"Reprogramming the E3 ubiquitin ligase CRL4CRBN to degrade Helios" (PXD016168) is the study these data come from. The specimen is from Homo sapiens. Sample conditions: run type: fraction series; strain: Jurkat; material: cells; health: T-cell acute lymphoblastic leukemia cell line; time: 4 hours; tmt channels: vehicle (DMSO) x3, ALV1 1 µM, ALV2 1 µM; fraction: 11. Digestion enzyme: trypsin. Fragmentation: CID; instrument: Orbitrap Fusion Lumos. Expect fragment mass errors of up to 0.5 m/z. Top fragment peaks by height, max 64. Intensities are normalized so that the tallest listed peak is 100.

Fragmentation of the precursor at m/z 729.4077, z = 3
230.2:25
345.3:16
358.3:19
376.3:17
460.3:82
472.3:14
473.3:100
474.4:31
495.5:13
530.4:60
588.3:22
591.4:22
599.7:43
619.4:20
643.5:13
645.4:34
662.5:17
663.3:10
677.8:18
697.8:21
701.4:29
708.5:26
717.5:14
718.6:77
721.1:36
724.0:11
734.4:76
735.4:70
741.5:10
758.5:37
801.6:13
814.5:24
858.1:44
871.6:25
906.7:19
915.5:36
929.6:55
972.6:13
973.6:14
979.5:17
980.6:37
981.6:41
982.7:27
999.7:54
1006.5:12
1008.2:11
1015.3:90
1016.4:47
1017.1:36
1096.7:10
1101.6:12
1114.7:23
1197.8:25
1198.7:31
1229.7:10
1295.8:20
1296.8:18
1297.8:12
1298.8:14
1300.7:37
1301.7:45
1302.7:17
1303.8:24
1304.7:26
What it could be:
  (tmt)-QNFDVRPQSGANGLPK(tmt) (prob. 98%)
Modified residues: a TMT 6/10/11-plex tag on the N-terminus and a TMT 6/10/11-plex tag on K16
Molecular formula: C90[13C]8H158N26[15N]2O28
Matched intensity: 28%
Backbone bonds with an ion: 11 of 15
Fragment matches: y2 = 473.3, b4 = 734.4, b9 = 1301.7, y14 2+ = 858.1, y10 2+ = 599.7, y2 iso1 = 474.4, y10 = 1197.8, a3 = 591.4, b3 = 619.4, b1 = 358.3, y11 2+ = 677.8, y1 = 376.3, b9 iso1 = 1302.7, b2 = 472.3, b6 2+ = 495.5, y4 = 643.5, y8 = 972.6